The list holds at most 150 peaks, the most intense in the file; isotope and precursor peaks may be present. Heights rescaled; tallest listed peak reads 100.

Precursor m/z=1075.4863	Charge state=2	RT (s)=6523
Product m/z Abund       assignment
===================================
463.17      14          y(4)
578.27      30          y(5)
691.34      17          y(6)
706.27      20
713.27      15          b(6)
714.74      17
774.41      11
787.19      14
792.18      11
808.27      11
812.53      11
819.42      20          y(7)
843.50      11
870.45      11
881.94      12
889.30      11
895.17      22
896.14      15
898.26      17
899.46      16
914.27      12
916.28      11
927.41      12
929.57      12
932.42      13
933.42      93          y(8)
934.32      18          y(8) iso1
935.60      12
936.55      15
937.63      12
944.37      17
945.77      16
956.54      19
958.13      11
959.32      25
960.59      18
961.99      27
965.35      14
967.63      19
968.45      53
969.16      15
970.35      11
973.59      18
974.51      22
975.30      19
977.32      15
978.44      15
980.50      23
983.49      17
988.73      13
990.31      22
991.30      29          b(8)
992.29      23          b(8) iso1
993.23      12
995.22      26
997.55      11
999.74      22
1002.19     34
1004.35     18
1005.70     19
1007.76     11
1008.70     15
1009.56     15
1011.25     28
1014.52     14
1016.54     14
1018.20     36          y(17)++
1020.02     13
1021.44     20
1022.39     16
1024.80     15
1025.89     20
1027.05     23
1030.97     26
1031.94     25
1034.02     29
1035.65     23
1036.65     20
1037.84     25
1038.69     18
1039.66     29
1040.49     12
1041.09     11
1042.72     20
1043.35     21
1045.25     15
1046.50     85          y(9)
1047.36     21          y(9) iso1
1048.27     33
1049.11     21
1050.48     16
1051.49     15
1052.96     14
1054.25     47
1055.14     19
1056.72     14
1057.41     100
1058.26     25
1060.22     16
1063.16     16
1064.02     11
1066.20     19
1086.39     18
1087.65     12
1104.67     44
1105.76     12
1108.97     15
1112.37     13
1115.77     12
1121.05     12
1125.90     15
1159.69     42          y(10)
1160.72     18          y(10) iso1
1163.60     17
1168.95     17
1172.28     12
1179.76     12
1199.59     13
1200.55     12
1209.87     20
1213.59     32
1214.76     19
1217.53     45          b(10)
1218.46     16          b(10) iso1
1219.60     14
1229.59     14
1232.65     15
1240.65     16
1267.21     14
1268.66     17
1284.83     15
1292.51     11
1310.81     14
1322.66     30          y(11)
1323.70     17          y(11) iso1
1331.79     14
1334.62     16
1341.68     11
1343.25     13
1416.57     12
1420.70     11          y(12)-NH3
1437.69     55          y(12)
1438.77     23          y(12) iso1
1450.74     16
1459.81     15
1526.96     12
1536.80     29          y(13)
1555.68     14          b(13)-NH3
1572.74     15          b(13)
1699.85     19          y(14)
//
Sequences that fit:
* N[+0.9840]M[+15.9949]STYVDYIINQIDSDNK [near certain, 99%]
Mods: deamidation on N1 and oxidation on M2
Theoretical neutral mass: 2148.9521 Da
Precursor error: +2.8 ppm
Cleavages seen: 12 of 17
Source protein: Outer membrane porin F (ompF, P02931)
Location: 328-345
Protein's organism: Escherichia coli
Neutral mass: 2148.958 Da

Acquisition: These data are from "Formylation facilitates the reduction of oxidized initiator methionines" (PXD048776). The sample analysed here came from Escherichia coli. The sample: method: C18 nanoLC, Orbitrap Fusion Lumos, positive mode, DDA CID. For digestion, trypsin was used. Ions fragmented via CID. Fragment tolerance: 0.5 m/z.